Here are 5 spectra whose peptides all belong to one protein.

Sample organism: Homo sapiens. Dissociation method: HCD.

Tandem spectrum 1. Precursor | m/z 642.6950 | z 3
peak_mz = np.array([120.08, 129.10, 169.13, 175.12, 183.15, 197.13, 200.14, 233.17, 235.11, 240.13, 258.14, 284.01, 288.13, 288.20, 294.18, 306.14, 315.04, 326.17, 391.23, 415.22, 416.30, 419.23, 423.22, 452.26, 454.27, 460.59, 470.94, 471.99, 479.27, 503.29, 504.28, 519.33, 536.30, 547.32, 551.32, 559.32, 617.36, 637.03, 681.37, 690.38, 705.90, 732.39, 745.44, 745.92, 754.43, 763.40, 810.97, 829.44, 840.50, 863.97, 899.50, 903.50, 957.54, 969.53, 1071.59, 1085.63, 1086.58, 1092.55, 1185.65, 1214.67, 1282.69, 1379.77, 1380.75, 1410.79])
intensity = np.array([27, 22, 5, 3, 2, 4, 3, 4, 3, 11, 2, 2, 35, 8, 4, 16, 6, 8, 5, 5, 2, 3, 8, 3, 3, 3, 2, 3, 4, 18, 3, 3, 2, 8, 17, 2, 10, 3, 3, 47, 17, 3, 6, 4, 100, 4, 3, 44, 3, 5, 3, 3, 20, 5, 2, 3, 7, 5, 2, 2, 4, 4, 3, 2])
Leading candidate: KASFLPPVEKPDLSELR, 99%
What each peak is:
120.08 immonium F
175.12 y1
200.14 b2
288.13 int(ASF-18)
288.20 y2
294.18 int(PPV)
306.14 int(ASF)
326.17 int(PVE)
415.22 y7^2
419.23 int(ASFL)
423.22 int(PPVE)
454.27 int(PVEK)
479.27 y8^2
504.28 y4
519.33 a5
547.32 b5
551.32 int(PPVEK)
617.36 y5
637.03 prec-17^3
681.37 y12-18^2
690.38 y12^2
732.39 y6
829.44 y7
840.50 b8
863.97 y15^2
899.50 y16^2
957.54 y8
969.53 b9
1086.58 y9
1185.65 y10
1282.69 y11
1379.77 y12

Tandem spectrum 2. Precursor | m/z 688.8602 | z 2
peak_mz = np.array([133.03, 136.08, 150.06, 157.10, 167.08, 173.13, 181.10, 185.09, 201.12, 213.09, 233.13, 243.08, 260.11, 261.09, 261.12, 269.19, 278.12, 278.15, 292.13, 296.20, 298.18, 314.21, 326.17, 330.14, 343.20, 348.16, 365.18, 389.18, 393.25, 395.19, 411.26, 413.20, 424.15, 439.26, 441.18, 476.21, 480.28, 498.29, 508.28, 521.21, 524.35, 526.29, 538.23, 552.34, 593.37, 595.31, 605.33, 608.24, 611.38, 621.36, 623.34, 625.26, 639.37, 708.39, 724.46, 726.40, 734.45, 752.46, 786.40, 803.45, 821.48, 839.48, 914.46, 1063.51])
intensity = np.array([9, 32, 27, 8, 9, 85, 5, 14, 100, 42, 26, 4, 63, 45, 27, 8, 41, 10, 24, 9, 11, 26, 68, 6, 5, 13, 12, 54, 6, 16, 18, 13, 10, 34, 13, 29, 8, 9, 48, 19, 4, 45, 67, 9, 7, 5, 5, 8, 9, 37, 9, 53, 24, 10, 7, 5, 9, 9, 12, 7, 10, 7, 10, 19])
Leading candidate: SILPDLLSPYQM, 99%
What each peak is:
136.08 immonium Y
150.06 y1
157.10 int(SP-28)
167.08 int(SP-18)
173.13 a2
185.09 int(SP)
201.12 b2
213.09 int(PD)
233.13 int(PY-28)
260.11 y2-18
261.09 y2-17
261.12 int(PY)
278.12 y2
292.13 int(YQ)
296.20 b3-18
298.18 int(LSP)
314.21 b3
326.17 int(LPD)
330.14 int(SPY-18)
348.16 int(SPY)
389.18 int(PYQ)
393.25 b4-18
411.26 b4
424.15 y3-17
439.26 int(ILPD)
441.18 y3
476.21 int(SPYQ)
498.29 a5
508.28 b5-18
521.21 y4-17
526.29 b5
538.23 y4
608.24 y5-17
611.38 a6
621.36 b6-18
623.34 int(PDLLSP)
625.26 y5
639.37 b6
724.46 a7
734.45 b7-18
752.46 b7
821.48 b8-18
839.48 b8
1063.51 y9

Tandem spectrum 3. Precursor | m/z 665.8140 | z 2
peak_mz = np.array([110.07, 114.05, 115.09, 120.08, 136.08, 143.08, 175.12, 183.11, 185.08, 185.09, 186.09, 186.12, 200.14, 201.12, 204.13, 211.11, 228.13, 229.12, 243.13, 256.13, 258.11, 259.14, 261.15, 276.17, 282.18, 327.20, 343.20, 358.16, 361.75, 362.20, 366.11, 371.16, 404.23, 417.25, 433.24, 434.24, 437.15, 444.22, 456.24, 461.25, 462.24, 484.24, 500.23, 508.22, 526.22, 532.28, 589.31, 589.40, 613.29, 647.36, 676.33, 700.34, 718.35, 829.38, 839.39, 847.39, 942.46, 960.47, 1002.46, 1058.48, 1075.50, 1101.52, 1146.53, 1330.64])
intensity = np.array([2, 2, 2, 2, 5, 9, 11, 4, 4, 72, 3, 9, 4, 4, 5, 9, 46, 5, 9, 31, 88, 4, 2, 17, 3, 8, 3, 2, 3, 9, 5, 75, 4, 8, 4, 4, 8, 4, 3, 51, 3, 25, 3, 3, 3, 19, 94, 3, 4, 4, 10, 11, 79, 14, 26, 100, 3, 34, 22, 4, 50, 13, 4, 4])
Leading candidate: [Acetyl]-AAADLEEGAGQTR, 99%
What each peak is:
114.05 b1
115.09 int(AA-28)
143.08 int(AA)
175.12 y1
185.09 b2
186.09 int(GQ)
201.12 int(DL-28)
228.13 a3
229.12 int(DL)
243.13 int(LE)
256.13 b3
258.11 int(AAD)
259.14 y2-17
276.17 y2
371.16 b4
404.23 y3
444.22 y4-17
456.24 a5
461.25 y4
484.24 b5
532.28 y5
589.31 y6
613.29 b6
700.34 y7-18
718.35 y7
829.38 y8-18
847.39 y8
942.46 y9-18
960.47 y9
1058.48 y10-17
1075.50 y10
1146.53 y11

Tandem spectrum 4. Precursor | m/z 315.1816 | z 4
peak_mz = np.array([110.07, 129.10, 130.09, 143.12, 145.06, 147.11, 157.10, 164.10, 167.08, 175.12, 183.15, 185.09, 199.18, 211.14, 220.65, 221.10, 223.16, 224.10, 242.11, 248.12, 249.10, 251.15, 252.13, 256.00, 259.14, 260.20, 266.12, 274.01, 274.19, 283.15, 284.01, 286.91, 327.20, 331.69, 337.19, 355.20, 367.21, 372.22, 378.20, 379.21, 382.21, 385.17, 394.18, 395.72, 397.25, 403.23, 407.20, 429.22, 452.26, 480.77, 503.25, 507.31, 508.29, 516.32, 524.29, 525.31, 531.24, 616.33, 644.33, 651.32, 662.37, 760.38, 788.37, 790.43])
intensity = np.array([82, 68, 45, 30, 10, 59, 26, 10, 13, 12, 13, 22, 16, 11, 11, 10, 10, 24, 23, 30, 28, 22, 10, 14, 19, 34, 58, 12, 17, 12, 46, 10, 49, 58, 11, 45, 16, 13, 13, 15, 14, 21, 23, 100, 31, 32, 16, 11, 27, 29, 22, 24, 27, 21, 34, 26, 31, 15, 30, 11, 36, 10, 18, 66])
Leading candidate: LPSGIGAHQHLK, 99%
What each peak is:
110.07 immonium H
129.10 y1-18
130.09 y1-17
145.06 int(SG)
147.11 y1
157.10 int(PS-28)
167.08 int(PS-18)
183.15 a2
185.09 int(PS)
211.14 b2
223.16 int(HL-28)
224.10 int(PSG-18)
242.11 int(PSG)
251.15 int(HL)
260.20 y2
266.12 int(HQ)
286.91 y11^4
327.20 a4
331.69 y5^2
337.19 b4-18
355.20 b4
379.21 int(QHL)
382.21 y11^3
394.18 int(GAHQ)
395.72 y7^2
397.25 y3
452.26 y8^2
480.77 y9^2
508.29 y4-17
524.29 y10^2
525.31 y4
662.37 y5
790.43 y7

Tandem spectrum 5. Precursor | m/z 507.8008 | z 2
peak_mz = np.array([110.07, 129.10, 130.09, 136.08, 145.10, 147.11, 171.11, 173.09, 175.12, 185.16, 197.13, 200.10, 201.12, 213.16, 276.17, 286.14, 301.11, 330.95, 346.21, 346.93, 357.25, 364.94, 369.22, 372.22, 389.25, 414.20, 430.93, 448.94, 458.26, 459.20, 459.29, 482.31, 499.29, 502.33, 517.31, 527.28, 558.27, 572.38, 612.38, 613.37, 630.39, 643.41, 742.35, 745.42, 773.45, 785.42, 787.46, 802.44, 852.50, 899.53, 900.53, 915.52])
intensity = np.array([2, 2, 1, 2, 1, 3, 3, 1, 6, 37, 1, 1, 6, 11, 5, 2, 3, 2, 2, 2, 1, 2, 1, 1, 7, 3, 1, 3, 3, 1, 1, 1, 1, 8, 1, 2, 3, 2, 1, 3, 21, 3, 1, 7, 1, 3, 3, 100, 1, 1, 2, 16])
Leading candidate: VLGDQLLTR, 99%
What each peak is:
171.11 int(LG)
175.12 y1
185.16 a2
213.16 b2
276.17 y2
286.14 int(LGD)
301.11 int(GDQ)
372.22 y3-17
389.25 y3
414.20 int(LGDQ)
458.26 y8^2
499.29 prec-17^2
502.33 y4
612.38 y5-18
613.37 y5-17
630.39 y5
745.42 y6
785.42 y7-17
802.44 y7
915.52 y8

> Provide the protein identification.
Leucine-rich repeat-containing protein 27 (LRRC27, Q9C0I9).

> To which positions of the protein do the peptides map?
AAADLEEGAGQTR (13-25), LPSGIGAHQHLK (106-117), KASFLPPVEKPDLSELR (228-244), VLGDQLLTR (277-285), SILPDLLSPYQM (317-328).

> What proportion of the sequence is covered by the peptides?
12% coverage, from 63 of 530 residues.